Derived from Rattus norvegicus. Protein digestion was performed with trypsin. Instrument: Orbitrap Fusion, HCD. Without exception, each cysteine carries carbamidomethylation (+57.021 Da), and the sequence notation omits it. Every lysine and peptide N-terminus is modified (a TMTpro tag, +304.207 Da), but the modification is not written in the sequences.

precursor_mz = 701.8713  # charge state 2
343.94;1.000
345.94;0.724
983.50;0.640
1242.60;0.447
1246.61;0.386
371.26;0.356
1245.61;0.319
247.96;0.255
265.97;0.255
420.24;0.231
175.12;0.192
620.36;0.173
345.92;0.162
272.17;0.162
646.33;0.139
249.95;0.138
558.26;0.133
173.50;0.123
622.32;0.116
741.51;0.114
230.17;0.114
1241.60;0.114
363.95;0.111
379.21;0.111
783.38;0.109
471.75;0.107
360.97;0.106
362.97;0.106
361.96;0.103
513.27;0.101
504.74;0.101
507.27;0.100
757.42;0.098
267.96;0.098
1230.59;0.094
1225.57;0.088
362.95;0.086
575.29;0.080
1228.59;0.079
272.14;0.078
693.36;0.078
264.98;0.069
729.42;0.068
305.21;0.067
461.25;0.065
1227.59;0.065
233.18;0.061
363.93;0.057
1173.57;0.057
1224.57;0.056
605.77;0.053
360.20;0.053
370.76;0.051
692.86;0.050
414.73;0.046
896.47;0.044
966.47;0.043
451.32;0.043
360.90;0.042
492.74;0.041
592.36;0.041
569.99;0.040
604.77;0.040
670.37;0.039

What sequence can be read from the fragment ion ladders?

The precursor at m/z 701.8713 with charge 2+ has a neutral mass of 1401.728 Da.

y fragments, read from the C-terminus, starting with one water and one proton (19.018):
y1 175.12: +156.10 = R
y3 360.20: +185.08 = a gap, perhaps A + N, or G + Q
y4 461.25: +101.05 = T
y5 575.29: +114.04 = N
y6 646.33: +71.04 = A
y7 783.38: +137.05 = H
y8 896.47: +113.09 = L/I
y9 983.50: +87.03 = S
Delta (MH+ - last y): 419.24 = D with the terminal +304.21

The b ions, taken from the N-terminus, build up from a proton (1.007):
b1 420.24: +419.23 = D with the terminal +304.21
b2 507.27: +87.03 = S
b3 620.36: +113.09 = L/I
b4 757.42: +137.06 = H

Combined: DSLHANT[185.08 Da]R. These steps give only the mass of each gap. Leu and Ile weigh the same, so both are written L.

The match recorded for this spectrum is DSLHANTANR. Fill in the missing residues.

185.08: AN, 185.080 by calculation
The peptide's calculated mass is 1401.729 Da.

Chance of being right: 99%
Assignments: y1 175.12; y3 360.20; y4 461.25; y5 575.29; y6 646.33; y7 783.38; y8 896.47; y9 983.50; b1 420.24; b2 507.27; b3 620.36; b4 757.42; b5++ 414.73; b6++ 471.75; y2-NH3 272.14; y5-NH3 558.26; y9-NH3 966.47; b7-H2O++ 513.27; a3 592.36; a4 729.42; precursor-H2O++ 692.86; precursor-NH3++ 693.36; whole tag 305.21